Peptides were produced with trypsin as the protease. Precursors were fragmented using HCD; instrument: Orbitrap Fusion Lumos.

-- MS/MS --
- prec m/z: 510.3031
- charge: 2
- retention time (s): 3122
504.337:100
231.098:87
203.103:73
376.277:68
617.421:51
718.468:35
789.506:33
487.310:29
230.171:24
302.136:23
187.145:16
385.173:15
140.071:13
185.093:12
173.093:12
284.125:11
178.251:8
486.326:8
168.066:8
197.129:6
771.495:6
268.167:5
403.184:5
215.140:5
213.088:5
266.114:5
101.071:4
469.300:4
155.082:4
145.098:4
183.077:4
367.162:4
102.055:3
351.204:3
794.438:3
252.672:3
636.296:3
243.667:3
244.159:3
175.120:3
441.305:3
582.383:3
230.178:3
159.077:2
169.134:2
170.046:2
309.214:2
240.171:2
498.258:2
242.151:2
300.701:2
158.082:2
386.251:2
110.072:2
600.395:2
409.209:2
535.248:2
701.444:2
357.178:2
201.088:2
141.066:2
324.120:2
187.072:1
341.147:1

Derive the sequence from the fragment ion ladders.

Precursor record: m/z 510.3031 | charge 2+ | neutral mass 1018.592 Da.

Series: y; read from: C-terminus; start: water plus a proton (19.018):
y1 376.277: +357.259 = K(+229.16)
y2 504.337: +128.060 = Q
y3 617.421: +113.084 = L/I
y4 718.468: +101.047 = T
y5 789.506: +71.038 = A
Step from the final y ion to the whole peptide (MH+): 230.09 = a gap that fits E + T, or M + V (order open)

The b series goes from the N-terminus, and its starting value is a proton (1.007):
b2 231.098: +230.091 = a gap that fits E + T, or M + V (order open)
b3 302.136: +71.038 = A
b4 403.184: +101.048 = T
Spacing between the final b ion and MH+ minus water: 598.40 = a stretch of undetermined residues

Result: {230.091}ATLQK(+229.16), incomplete where a mass is shown. Mass does not tell L from I, so L stands for either.

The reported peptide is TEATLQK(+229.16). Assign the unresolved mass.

230.091 Da is TE, whose residues add up to 230.090.
The whole peptide comes to 1018.586 Da, against 1018.592 measured.

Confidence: firm, 99%
Peaks accounted for:
376.277 y1
504.337 y2
617.421 y3
718.468 y4
789.506 y5
231.098 b2
302.136 b3
403.184 b4
486.326 y2-H2O
487.310 y2-NH3
600.395 y3-NH3
701.444 y4-NH3
771.495 y5-H2O
386.251 y5-H2O++
213.088 b2-H2O
284.125 b3-H2O
385.173 b4-H2O
498.258 b5-H2O
203.103 a2
145.098 internal-AT-CO
155.082 internal-AT-H2O
173.093 internal-AT
183.077 internal-EA-H2O
187.145 internal-TL-CO
197.129 internal-TL-H2O
201.088 internal-EA
215.140 internal-TL
242.151 internal-LQ
101.071 immonium Q
102.055 immonium E
230.171 tag ion